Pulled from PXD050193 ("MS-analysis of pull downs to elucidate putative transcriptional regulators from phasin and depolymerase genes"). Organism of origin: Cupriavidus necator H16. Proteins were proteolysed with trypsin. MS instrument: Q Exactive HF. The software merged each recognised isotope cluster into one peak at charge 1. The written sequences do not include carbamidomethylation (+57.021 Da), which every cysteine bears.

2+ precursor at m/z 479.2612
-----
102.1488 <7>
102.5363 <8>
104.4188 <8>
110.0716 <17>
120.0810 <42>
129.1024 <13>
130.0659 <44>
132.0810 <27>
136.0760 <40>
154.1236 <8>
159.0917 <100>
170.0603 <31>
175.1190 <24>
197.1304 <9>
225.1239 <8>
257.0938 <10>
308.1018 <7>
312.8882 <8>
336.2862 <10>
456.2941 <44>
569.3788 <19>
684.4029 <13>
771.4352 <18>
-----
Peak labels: 175.12 [y1+], 456.29 [y4+], 569.38 [y5+], 684.40 [y6+], 771.44 [y7+], 159.09 [imm W]
Interpretation: WSDLPLAR [near certain]
PTMs: none | Calculated monoisotopic mass: 956.5080 Da | Precursor mass error: -0.1 ppm | Matched intensity: 42% | Bonds covered: 5 of 7 | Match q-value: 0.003